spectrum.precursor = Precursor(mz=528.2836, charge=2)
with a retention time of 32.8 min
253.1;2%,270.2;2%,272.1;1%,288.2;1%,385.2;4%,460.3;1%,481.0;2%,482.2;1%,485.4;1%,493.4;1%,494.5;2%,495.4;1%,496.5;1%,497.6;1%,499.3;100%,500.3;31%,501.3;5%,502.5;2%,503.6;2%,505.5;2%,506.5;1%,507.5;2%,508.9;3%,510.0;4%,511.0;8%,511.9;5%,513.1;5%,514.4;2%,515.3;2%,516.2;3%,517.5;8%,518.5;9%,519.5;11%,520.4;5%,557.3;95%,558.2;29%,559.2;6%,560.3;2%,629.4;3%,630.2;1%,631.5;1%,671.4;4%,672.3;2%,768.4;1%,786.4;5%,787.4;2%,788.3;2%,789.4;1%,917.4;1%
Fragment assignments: 499.3 [y5]; 671.4 [y7 +GD]; 786.4 [y8 +D]; 557.3 [b5]; 519.5 [precursor-H2O(2+)]; 500.3 [y5 iso1]; 558.2 [b5 iso1]; 672.3 [y7 iso1]; 787.4 [y8 iso1]
Shortlist:
1. LRDGDPLGGR (90%)
Molecular formula: C43H74N16O15; Precursor error: +0.7 ppm; Explained intensity: 72%; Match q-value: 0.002; Protein match: DUF2815 family protein (WA04_11995, A0A837KUC0); Residues: 156-165; Order taken from the database: L1-R2, G4-D5, P6-R10

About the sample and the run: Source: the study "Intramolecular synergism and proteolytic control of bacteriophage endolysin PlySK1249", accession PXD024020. The study's record names Streptococcus agalactiae FSL S3-026 and Streptococcus dysgalactiae subsp. equisimilis SK1249. The digestion used trypsin. The fragment scans are low resolution (about ±0.5 m/z).